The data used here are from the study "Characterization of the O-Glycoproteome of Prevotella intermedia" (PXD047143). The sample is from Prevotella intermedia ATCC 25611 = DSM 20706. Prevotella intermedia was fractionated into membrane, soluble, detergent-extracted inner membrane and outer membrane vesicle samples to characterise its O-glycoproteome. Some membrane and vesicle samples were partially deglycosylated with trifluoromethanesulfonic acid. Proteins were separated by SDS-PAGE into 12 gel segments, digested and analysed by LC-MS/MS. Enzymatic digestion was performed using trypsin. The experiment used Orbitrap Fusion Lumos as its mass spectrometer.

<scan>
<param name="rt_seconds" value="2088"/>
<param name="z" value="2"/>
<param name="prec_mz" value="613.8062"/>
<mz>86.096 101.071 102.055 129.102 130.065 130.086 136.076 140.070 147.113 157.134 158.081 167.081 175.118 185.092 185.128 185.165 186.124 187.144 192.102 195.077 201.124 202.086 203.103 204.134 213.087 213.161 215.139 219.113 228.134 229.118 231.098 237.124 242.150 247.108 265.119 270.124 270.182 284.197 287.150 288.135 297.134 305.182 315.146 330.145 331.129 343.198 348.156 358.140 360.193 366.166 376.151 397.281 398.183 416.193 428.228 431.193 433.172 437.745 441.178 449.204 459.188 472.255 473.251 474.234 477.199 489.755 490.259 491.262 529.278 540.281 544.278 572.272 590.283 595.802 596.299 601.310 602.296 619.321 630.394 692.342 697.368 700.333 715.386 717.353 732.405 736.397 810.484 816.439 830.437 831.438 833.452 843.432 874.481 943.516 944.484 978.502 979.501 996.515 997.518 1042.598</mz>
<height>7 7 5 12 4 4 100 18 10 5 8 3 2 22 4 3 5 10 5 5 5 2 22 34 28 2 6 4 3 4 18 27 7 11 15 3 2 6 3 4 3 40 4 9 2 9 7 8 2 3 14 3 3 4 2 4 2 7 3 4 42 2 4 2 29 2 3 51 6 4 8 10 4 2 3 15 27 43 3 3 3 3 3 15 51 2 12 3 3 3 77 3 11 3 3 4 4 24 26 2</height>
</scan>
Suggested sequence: ETYTLQWTGK
Estimated probability: 99%
Modified residues: none | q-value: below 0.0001
Fragment ions: 136.076 = imm(Y), 833.452 = y7, 491.262 = y4, 732.405 = y6, 619.321 = y5, 305.182 = y3, 204.134 = y2, 477.199 = b4-18, 213.087 = b2-18, 602.296 = y5-17, 237.124 = internal-TY-28, 997.518 = y8 M+1, 996.515 = y8, 203.103 = a2, 231.098 = b2, 265.119 = internal-TY, 601.310 = y5-18, 376.151 = b3-18, 129.102 = y1-18, 247.108 = internal-TY-18, 187.144 = internal-TL-28, 147.113 = y1, 343.198 = internal-TLQ, 86.096 = imm(L/I), 101.071 = imm(Q), 242.150 = internal-LQ, 215.139 = internal-TL, 529.278 = internal-TLQW, 186.124 = y2-18, 102.055 = a1, 130.086 = y1-17, 473.251 = y4-18, 315.146 = internal-QW, 416.193 = internal-QWT, 288.135 = internal-WT, 590.283 = b5-18, 979.501 = y8-18 M+1, 540.281 = y9-18(2+), 978.502 = y8-18, 398.183 = internal-QWT-18, 287.150 = internal-QW-28, 490.259 = y8-18(2+) M+1, 366.166 = a3, 270.124 = internal-WT-18, 489.755 = y8-18(2+), 428.228 = internal-LQW, 474.234 = y4-17
Probably mixed in: AIVIIPQSETR/2 at m/z 613.86, with 175.118 = y1, 185.128 = b2, 284.197 = b3, 397.281 = b4, 717.353 = y6, 830.437 = y7, 943.516 = y8